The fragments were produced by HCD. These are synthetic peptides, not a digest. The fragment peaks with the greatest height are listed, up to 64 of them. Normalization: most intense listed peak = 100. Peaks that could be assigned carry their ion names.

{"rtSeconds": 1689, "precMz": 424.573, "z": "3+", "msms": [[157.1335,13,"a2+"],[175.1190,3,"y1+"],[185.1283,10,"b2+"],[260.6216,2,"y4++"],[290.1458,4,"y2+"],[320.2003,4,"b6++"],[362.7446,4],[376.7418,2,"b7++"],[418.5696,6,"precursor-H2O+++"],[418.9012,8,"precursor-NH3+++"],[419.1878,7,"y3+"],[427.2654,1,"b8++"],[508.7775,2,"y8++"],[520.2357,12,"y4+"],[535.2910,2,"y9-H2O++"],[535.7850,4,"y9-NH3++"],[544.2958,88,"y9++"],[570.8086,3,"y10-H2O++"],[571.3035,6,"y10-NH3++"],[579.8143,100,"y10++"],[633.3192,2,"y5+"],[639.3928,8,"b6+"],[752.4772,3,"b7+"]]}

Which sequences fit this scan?
LAARLNLTEDR
How sure: almost certain, 99%
Runners-up: none in contention

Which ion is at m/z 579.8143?
That's y10++ at m/z 579.8143, in other words the last 10 residues (AARLNLTEDR), charge 2+.

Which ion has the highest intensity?
The peak at m/z 579.8143 comes from y10++, that is, the last 10 residues (AARLNLTEDR), charge 2+.